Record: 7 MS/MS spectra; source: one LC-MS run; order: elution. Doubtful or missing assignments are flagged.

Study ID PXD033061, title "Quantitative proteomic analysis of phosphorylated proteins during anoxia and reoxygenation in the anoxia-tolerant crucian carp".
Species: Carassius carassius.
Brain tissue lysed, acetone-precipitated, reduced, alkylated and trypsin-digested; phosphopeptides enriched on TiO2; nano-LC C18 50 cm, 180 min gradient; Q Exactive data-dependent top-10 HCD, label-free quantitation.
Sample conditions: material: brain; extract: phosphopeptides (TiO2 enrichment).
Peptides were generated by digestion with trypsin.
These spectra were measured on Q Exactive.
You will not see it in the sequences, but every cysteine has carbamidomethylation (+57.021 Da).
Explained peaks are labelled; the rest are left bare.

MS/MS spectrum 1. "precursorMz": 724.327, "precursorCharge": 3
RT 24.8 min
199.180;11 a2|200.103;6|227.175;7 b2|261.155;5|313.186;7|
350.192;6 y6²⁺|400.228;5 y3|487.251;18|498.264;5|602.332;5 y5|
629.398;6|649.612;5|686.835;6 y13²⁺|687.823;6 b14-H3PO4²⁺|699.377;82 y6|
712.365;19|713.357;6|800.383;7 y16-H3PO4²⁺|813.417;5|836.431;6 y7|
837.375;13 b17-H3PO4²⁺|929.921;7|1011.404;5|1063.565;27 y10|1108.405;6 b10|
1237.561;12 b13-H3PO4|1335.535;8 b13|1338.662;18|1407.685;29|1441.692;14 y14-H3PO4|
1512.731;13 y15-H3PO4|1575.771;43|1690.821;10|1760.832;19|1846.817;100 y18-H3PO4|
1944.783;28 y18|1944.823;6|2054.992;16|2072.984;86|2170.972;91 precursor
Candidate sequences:
* LLSCSAS[Phospho]HGDVGAHPTTPQR: 0.80
* LLSCS[Phospho]ASHGDVGAHPTTPQR: 0.15
Positional isomers that this scan does not fully resolve.

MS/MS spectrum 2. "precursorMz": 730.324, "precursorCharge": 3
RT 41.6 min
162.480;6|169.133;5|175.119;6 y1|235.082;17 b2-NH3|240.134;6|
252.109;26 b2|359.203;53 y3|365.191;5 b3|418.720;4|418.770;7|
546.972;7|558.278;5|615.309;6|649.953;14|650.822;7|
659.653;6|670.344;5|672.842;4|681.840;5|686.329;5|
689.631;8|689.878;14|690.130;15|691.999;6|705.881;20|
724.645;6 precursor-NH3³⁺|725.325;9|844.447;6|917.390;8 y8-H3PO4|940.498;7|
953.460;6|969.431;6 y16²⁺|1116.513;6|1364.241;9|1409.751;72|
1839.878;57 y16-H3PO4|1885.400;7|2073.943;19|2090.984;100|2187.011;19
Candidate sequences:
* NHLEQKPQAQWGS[Phospho]MDPSR: 0.90

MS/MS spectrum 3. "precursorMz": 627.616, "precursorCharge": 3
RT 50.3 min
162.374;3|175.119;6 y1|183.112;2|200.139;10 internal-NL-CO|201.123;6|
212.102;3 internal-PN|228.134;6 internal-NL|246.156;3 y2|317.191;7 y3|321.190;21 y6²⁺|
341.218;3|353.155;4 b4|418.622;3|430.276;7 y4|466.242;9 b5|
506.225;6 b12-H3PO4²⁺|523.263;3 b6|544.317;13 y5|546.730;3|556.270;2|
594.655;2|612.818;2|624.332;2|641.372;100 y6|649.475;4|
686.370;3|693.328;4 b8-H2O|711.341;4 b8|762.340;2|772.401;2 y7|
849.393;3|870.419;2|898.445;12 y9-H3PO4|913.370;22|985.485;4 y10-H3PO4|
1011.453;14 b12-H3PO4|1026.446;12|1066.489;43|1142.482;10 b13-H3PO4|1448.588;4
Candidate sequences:
* SAGHLGTSSSGS[Phospho]MPNLAAR: 0.55
* SAGHLGTSSS[Phospho]GSMPNLAAR: 0.30
* SAGHLGTSS[Phospho]SGSMPNLAAR: 0.10
Positional isomers that this scan does not fully resolve.

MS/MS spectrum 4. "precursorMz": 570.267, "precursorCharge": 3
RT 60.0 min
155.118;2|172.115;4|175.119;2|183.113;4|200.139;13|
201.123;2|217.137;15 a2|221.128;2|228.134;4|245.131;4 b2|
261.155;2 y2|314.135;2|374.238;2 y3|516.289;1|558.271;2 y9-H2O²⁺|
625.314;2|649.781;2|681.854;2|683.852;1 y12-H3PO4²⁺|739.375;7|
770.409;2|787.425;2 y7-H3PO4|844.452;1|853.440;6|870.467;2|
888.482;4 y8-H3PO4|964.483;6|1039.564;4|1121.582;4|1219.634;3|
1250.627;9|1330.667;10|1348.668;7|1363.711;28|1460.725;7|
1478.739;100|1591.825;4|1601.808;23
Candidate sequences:
* MLETTFTSS[Phospho]EKLNK: 0.35
* MLETTFTS[Phospho]SEKLNK: 0.30
* MLETTFT[Phospho]SSEKLNK: 0.10
* MLET[Phospho]TFTSSEKLNK: 0.10
Positional isomers that this scan does not fully resolve.

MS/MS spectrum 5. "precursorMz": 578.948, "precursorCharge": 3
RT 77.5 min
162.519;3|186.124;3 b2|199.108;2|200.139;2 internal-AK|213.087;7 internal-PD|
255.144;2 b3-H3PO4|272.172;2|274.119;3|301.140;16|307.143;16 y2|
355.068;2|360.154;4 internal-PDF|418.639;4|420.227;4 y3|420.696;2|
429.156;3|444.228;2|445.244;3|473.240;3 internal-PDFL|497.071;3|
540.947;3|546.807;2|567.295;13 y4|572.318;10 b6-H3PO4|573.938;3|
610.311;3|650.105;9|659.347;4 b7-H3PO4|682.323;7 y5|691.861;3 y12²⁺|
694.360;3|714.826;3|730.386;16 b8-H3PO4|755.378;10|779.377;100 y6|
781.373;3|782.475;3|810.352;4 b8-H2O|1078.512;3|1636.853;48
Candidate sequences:
* KGS[Phospho]FGLSAKPDFLCK: 0.95

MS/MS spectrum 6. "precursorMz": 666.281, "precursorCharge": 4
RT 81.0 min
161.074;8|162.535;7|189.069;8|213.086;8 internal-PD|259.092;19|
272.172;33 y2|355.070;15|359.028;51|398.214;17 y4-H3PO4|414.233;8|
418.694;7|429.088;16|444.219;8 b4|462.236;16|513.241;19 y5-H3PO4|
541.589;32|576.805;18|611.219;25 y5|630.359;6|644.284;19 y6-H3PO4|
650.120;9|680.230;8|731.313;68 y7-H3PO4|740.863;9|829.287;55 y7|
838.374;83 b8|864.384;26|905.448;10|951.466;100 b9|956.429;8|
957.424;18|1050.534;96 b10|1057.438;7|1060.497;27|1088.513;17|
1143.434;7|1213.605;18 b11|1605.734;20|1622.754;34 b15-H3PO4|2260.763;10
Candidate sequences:
* ARTDHGAEIVYQS[Phospho]PDISMDGS[Phospho]PR: 0.99

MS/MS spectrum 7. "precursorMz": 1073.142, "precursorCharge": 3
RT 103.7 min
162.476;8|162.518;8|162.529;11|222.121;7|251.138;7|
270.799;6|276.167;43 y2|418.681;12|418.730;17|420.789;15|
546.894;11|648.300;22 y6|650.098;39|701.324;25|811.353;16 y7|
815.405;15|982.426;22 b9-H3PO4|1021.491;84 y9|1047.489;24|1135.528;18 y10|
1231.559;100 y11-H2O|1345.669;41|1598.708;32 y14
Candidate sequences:
* SLSHTHSYS[Phospho]PITVESDFNNPLYEAGDTR: 0.45
* S[Phospho]LSHTHSYSPITVESDFNNPLYEAGDTR: 0.15
* SLSHTHS[Phospho]YSPITVESDFNNPLYEAGDTR: 0.10
* SLS[Phospho]HTHSYSPITVESDFNNPLYEAGDTR: 0.10
Positional isomers that this scan does not fully resolve.